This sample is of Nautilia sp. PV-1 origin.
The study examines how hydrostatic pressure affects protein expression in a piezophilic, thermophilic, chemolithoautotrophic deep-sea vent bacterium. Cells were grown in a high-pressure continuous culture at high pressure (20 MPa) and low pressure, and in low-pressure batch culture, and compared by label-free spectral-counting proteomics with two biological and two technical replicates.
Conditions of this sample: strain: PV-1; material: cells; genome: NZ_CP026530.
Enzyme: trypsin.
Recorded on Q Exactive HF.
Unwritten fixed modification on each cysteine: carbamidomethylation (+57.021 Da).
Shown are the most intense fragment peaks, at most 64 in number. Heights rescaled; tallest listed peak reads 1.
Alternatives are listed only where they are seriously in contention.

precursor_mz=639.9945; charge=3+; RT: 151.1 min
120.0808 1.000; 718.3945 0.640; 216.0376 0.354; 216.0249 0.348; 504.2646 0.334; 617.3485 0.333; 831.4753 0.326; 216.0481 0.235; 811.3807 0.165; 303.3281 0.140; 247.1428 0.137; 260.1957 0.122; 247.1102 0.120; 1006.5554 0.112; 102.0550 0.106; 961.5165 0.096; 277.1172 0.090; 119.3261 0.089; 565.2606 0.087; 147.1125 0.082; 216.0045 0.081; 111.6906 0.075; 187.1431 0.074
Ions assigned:
- y1 +K, 147.11
- y2 +I, 260.20
- y4 +DE, 504.26
- y5 +L, 617.35
- y6 +T, 718.39
- y7 +L, 831.48
- b7, 811.38
- b5-H2O, 565.26
- a1, 102.06
- internal FE, 277.12
- F immonium, 120.08
Peptide call: EPLNEDLFELTLDEIK
Estimated confidence: probable
PTMs: none
Formula: C86H136N18O31
Monoisotopic mass: 1916.9619 Da
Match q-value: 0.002
From protein: Glutamine synthetase (glnA, B9L8G1)
Residues the ladder does not order: E1-L7, F8-E9, D13-E14